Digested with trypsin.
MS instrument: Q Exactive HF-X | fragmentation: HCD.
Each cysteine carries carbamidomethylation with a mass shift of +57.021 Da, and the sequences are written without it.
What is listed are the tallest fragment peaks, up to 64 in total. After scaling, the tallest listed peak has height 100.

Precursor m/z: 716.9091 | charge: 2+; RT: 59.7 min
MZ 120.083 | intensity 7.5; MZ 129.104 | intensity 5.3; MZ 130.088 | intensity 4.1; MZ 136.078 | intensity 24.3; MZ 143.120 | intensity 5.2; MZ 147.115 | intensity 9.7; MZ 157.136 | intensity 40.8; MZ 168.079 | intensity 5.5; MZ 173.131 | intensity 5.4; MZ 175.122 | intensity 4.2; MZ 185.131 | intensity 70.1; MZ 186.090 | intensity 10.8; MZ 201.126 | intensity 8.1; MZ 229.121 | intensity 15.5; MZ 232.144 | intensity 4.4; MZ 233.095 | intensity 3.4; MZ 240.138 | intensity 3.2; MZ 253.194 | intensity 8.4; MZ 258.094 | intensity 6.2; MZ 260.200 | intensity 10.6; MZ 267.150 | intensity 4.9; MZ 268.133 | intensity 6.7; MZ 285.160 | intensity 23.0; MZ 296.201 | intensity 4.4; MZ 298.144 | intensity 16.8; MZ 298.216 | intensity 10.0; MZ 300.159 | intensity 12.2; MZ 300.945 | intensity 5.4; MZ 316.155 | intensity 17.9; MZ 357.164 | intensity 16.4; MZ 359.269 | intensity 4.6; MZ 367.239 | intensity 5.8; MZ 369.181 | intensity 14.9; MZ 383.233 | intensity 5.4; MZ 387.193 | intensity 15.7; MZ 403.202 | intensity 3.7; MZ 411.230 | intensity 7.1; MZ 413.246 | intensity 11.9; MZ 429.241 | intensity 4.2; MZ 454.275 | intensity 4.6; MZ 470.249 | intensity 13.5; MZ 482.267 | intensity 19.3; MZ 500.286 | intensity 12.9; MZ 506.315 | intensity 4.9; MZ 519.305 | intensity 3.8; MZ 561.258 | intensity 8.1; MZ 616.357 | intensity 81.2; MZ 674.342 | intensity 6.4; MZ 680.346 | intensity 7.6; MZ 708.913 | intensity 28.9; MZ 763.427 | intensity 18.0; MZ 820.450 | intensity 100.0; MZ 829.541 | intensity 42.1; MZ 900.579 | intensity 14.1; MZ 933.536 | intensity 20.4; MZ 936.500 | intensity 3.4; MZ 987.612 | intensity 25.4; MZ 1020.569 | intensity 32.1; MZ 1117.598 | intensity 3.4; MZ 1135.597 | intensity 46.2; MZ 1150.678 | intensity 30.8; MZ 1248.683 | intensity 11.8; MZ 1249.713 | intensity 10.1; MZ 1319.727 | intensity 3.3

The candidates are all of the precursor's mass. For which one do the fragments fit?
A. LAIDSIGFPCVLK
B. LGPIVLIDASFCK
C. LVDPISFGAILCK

A.

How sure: 99%
Peak assignments: 120.083 immonium F | 129.104 y1-H2O+ | 130.088 y1-NH3+ | 147.115 y1+ | 157.136 a2+ | 173.131 internal SI-CO | 185.131 b2+ | 201.126 internal SI | 229.121 internal ID | 258.094 internal PC | 260.200 y2+ | 298.144 internal IDS-H2O | 298.216 b3+ | 300.159 internal AID | 316.155 internal IDS | 357.164 internal PCV | 359.269 y3+ | 387.193 internal AIDS | 413.246 b4+ | 429.241 internal IDSI | 470.249 internal PCVL | 482.267 b5-H2O+ | 519.305 y4+ | 616.357 y5+ | 763.427 y6+ | 820.450 y7+ | 933.536 y8+ | 1020.569 y9+ | 1135.597 y10+ | 1248.683 y11+ | 1319.727 y12+